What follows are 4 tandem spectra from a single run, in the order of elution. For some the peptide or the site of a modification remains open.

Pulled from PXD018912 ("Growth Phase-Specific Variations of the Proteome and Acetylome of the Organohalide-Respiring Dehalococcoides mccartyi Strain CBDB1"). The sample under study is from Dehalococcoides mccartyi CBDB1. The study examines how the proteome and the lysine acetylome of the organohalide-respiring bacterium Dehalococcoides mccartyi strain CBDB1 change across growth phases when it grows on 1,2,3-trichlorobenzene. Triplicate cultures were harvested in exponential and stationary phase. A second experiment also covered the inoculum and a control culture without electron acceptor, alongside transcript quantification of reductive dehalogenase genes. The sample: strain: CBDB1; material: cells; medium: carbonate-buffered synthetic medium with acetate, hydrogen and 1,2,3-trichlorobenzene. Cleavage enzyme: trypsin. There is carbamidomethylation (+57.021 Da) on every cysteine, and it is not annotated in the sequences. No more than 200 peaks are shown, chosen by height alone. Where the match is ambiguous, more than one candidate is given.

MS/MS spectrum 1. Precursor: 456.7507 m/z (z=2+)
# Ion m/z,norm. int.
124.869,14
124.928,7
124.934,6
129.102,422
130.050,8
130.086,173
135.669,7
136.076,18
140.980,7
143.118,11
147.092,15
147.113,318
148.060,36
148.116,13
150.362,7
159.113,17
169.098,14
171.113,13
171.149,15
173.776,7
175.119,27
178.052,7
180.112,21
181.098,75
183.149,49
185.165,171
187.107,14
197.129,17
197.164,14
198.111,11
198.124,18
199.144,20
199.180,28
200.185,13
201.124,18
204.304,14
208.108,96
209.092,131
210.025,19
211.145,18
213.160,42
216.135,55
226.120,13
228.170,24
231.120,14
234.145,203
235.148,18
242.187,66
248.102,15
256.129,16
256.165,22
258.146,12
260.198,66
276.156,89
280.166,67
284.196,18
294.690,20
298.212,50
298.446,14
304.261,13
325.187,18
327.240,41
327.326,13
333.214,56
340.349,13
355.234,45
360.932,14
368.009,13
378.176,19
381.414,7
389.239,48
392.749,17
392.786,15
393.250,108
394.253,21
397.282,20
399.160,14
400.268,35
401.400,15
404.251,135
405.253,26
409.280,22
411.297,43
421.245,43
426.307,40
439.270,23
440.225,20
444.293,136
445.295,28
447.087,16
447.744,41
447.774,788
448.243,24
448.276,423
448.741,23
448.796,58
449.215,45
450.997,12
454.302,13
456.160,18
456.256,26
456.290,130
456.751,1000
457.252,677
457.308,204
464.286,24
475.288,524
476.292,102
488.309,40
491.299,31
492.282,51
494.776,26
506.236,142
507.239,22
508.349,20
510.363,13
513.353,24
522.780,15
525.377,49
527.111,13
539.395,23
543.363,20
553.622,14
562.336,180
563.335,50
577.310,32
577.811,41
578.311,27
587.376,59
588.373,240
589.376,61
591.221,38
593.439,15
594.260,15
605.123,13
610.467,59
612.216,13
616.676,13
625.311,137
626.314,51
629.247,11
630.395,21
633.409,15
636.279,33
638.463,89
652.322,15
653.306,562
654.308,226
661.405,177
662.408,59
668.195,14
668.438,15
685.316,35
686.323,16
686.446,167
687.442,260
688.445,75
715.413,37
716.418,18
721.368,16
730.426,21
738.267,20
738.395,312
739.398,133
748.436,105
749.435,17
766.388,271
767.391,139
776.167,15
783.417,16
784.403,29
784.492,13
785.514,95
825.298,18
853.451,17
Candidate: unknown
Several fragments fit a peptide of similar m/z: KVVVVLKE [z=2] - y1 = 148.060; b2 = 228.170; y2 = 276.156; b3 = 327.240; y3 = 389.239; b4 = 426.307; y4 = 488.309; b5 = 525.377; y5 = 587.376; b6 = 638.463; y6 = 686.446; y7 = 785.514

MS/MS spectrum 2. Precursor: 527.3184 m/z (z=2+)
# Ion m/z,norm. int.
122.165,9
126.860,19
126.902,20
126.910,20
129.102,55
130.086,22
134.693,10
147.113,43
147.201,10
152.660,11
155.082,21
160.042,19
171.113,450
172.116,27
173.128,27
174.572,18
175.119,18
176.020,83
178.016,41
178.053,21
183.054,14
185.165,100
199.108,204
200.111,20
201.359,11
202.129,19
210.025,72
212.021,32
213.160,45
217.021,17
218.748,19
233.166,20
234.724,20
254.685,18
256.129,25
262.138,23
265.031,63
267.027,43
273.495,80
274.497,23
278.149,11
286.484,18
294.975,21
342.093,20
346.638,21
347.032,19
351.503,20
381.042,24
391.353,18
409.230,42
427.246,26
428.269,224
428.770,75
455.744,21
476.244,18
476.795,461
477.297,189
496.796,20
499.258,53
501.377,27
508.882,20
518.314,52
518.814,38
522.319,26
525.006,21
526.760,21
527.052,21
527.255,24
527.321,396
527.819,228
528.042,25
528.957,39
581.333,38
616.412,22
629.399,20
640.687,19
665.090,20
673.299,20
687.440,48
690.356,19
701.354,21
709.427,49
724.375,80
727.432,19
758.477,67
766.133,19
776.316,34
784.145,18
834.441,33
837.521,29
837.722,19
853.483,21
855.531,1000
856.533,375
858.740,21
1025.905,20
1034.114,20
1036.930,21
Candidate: TPPAADLLKK (secure)
Theoretical neutral mass: 1052.6230 Da
Matched intensity: 67%
Fragment matches: y1-H2O = 129.102; y1-NH3 = 130.086; y1 = 147.113; a2 = 171.113; a2 13C = 172.116; b2 = 199.108; b2 13C = 200.111; b3-H2O = 278.149; y8++ = 428.269; y8++ 13C = 428.770; y9++ = 476.795; y9++ 13C = 477.297; y4 = 501.377; parent-H2O++ = 518.314; parent-H2O++ 13C = 518.814; parent++ = 527.321; parent++ 13C = 527.819; internal PAADLL = 581.333; y6 = 687.440; y7 = 758.477; y8-H2O = 837.521; y8 = 855.531; y8 13C = 856.533

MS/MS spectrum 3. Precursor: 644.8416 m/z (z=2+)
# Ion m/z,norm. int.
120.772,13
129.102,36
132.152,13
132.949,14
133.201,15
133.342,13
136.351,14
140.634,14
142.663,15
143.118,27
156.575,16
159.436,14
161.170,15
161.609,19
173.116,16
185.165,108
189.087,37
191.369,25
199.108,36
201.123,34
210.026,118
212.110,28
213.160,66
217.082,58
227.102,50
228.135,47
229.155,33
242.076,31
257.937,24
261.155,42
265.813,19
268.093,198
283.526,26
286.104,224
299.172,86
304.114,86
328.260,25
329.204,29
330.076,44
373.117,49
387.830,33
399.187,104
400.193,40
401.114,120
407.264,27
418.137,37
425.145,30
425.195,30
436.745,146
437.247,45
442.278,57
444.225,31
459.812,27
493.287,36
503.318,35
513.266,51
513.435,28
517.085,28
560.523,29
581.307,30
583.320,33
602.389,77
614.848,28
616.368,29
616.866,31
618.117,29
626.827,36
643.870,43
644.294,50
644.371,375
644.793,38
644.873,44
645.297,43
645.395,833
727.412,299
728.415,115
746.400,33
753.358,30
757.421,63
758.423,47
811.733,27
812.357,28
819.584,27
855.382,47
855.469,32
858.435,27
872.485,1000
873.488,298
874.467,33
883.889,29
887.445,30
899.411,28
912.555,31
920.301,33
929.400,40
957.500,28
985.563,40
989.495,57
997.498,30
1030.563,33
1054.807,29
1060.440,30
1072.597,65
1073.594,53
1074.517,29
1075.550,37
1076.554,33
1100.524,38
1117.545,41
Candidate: DTSLPSTAGVVNK (favoured)
Fragment matches: y1-H2O = 129.102; a2 = 189.087; b2 = 217.082; internal AGV = 228.135; y2 = 261.155; b3-H2O = 286.104; b3 = 304.114; b4-H2O = 399.187; b4-H2O 13C = 400.193; y9++ = 436.745; y9++ 13C = 437.247; y10++ = 493.287; internal PSTAGV = 513.266; y8-H2O = 757.421; y8-H2O 13C = 758.423; y9 = 872.485; y9 13C = 873.488; y10 = 985.563; y11 = 1072.597; y11 13C = 1073.594

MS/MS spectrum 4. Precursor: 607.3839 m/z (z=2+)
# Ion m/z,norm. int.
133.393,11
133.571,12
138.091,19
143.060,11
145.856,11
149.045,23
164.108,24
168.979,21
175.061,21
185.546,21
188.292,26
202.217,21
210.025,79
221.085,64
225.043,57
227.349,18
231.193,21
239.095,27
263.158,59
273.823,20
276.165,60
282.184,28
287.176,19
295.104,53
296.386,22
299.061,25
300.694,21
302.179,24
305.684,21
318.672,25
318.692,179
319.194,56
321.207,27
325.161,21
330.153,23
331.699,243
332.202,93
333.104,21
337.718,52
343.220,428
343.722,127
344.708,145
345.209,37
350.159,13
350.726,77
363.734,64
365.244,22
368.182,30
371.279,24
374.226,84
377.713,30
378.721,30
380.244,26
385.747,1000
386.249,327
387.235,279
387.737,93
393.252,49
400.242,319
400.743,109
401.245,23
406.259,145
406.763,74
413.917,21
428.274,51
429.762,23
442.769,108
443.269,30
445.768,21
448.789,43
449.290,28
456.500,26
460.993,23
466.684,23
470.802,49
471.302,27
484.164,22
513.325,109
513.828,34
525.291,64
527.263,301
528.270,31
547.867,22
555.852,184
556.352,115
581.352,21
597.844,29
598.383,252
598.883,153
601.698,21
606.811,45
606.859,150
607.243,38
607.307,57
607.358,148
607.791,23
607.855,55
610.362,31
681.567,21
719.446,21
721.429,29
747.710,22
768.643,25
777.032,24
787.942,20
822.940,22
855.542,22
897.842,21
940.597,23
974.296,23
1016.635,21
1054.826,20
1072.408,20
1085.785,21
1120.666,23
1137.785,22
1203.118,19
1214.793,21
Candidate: no reliable match